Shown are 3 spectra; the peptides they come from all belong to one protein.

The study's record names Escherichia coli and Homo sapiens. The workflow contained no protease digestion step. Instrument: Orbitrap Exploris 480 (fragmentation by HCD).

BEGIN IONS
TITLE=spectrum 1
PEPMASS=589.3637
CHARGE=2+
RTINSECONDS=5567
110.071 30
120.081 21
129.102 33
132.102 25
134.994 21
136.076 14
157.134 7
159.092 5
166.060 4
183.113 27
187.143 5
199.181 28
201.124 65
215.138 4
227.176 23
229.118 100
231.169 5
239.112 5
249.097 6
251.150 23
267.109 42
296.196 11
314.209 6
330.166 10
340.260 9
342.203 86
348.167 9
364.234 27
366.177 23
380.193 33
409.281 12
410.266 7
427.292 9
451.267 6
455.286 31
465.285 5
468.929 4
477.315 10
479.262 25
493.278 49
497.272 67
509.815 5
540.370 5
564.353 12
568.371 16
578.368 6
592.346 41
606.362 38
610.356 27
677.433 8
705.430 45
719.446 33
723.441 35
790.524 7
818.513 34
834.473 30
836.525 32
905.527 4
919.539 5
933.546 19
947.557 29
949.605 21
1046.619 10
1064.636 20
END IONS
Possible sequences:
* LDLLLIHEVL: 0.99
Assigned peaks: 132.102 -> y1+; 231.169 -> y2+; 497.272 -> y4+; 610.356 -> y5+; 723.441 -> y6+; 836.525 -> y7+; 949.605 -> y8+; 1064.636 -> y9+; 229.118 -> b2+; 342.203 -> b3+; 455.286 -> b4+; 568.371 -> b5+; 818.513 -> b7+; 947.557 -> b8+; 1046.619 -> b9+; 479.262 -> y4-H2O+; 592.346 -> y5-H2O+; 705.430 -> y6-H2O+; 201.124 -> a2+; 314.209 -> a3+; 427.292 -> a4+; 790.524 -> a7+; 199.181 -> internal LL-CO; 227.176 -> internal LL; 239.112 -> internal HE-CO; 249.097 -> internal HE-H2O; 251.150 -> internal IH; 267.109 -> internal HE; 340.260 -> internal LLL; 348.167 -> internal HEV-H2O; 364.234 -> internal LIH; 366.177 -> internal HEV; 380.193 -> internal IHE; 477.315 -> internal LLIH; 493.278 -> internal LIHE; 110.071 -> imm(H)

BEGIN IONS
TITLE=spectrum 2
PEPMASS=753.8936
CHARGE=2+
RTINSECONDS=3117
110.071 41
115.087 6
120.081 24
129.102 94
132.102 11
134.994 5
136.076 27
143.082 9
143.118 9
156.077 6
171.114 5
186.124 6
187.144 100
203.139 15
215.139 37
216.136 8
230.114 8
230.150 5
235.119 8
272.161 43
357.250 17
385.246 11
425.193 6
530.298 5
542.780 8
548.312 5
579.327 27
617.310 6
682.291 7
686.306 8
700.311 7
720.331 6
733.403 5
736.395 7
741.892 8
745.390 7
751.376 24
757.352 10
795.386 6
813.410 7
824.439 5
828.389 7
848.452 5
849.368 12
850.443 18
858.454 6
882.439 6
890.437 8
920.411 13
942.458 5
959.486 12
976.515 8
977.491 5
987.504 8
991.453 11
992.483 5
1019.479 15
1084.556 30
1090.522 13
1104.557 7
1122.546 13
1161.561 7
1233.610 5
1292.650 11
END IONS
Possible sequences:
* TLGLYGKDQQEAAL: 0.99
Assigned peaks: 132.102 -> y1+; 203.139 -> y2+; 959.486 -> y9+; 1122.546 -> y10+; 1292.650 -> y12+; 215.139 -> b2+; 272.161 -> b3+; 385.246 -> b4+; 548.312 -> b5+; 848.452 -> b8+; 976.515 -> b9+; 1233.610 -> b11+; 617.310 -> b11++; 942.458 -> y9-NH3+; 530.298 -> b5-H2O+; 187.144 -> a2+; 357.250 -> a4+; 136.076 -> imm(Y)

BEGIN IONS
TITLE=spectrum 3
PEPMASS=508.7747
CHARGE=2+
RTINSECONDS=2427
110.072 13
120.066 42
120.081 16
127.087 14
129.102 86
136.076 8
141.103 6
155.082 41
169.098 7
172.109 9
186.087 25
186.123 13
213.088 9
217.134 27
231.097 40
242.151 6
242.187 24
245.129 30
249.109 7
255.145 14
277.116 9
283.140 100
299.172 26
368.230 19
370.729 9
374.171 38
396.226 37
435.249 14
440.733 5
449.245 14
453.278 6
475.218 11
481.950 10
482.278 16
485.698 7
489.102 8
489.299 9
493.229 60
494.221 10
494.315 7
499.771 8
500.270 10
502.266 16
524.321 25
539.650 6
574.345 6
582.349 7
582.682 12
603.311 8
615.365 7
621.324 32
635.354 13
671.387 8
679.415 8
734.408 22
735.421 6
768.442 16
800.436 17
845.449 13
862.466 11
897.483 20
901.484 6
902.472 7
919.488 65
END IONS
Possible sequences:
* PGQLKPFET: 0.99
Assigned peaks: 120.066 -> y1+; 249.109 -> y2+; 493.229 -> y4+; 621.324 -> y5+; 734.408 -> y6+; 862.466 -> y7+; 919.488 -> y8+; 155.082 -> b2+; 283.140 -> b3+; 396.226 -> b4+; 524.321 -> b5+; 768.442 -> b7+; 897.483 -> b8+; 449.245 -> b8++; 231.097 -> y2-H2O+; 475.218 -> y4-H2O+; 603.311 -> y5-H2O+; 901.484 -> y8-H2O+; 440.733 -> b8-NH3++; 127.087 -> a2+; 255.145 -> a3+; 368.230 -> a4+; 499.771 -> precursor-H2O++; 186.087 -> internal GQ; 217.134 -> internal PF-CO; 242.151 -> internal QL; 242.187 -> internal LK; 245.129 -> internal PF; 277.116 -> internal FE; 299.172 -> internal GQL; 374.171 -> internal PFE; 502.266 -> internal KPFE; 120.081 -> imm(F); 500.270 -> precursor-H2O++ iso1

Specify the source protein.
Glutathione S-transferase P (GSTP1, P09211, Homo sapiens).

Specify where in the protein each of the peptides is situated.
TLGLYGKDQQEAAL (76-89), PGQLKPFET (124-132), LDLLLIHEVL (157-166).

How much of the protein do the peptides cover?
16% of the protein: 33 of 210 residues.